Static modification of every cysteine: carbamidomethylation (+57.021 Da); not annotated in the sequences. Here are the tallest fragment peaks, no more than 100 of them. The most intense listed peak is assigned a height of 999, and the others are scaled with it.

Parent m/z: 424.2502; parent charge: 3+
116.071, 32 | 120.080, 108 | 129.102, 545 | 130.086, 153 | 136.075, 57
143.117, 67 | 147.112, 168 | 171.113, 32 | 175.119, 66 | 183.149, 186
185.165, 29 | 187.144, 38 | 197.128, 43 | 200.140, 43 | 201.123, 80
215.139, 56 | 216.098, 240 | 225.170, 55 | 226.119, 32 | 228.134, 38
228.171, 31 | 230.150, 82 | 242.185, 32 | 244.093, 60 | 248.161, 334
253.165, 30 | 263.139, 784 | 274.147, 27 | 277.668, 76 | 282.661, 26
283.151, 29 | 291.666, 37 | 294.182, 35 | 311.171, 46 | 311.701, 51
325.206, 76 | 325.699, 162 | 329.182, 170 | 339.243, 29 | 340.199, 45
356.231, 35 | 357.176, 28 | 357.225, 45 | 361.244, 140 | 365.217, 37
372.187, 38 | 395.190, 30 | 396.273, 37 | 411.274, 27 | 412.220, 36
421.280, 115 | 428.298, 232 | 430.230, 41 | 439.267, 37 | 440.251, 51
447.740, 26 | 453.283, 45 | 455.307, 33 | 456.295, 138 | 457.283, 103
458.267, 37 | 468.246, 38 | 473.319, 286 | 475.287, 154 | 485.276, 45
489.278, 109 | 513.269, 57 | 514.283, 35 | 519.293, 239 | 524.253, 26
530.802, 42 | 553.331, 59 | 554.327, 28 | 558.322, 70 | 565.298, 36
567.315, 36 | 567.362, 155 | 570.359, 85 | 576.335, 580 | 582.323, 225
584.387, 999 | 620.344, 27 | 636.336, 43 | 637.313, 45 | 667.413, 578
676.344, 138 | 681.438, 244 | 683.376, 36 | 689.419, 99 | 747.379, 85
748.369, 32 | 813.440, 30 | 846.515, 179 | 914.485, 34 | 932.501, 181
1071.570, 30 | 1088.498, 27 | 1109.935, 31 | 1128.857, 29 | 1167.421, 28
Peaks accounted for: 116.071 -> y2-NH3++; 129.102 -> y1-H2O+; 130.086 -> y1-NH3+; 147.112 -> y1+; 183.149 -> a2+; 230.150 -> y2-H2O+; 248.161 -> y2+; 282.661 -> b5-H2O++; 283.151 -> b5-NH3++; 291.666 -> b5++; 311.171 -> int. ITN-H2O; 329.182 -> int. ITN; 339.243 -> b3+; 356.231 -> int. LKN; 357.176 -> int. NEI; 361.244 -> y3+; 372.187 -> int. KNE; 430.230 -> int. TNLT; 453.283 -> b4+; 475.287 -> y4+; 530.802 -> y9++; 554.327 -> a5+; 558.322 -> y5-H2O+; 565.298 -> b5-NH3+; 576.335 -> y5+; 582.323 -> b5+; 689.419 -> y6+; 914.485 -> y8-H2O+; 932.501 -> y8+
ID: PLKNEITNLTK (confidence 0.99)
Modified residues: none
Intensity explained: 34%
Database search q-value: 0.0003
Neutral mass: 1269.729 Da

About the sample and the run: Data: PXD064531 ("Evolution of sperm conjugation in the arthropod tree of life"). Sample details: organism: Cuerna striata; material: spermatostyles (pooled from several males); extract: SDS-PAGE gel slice, in-gel tryptic digest; fraction: gel slice 3. enzyme=trypsin. Instrument used: Orbitrap Fusion Lumos.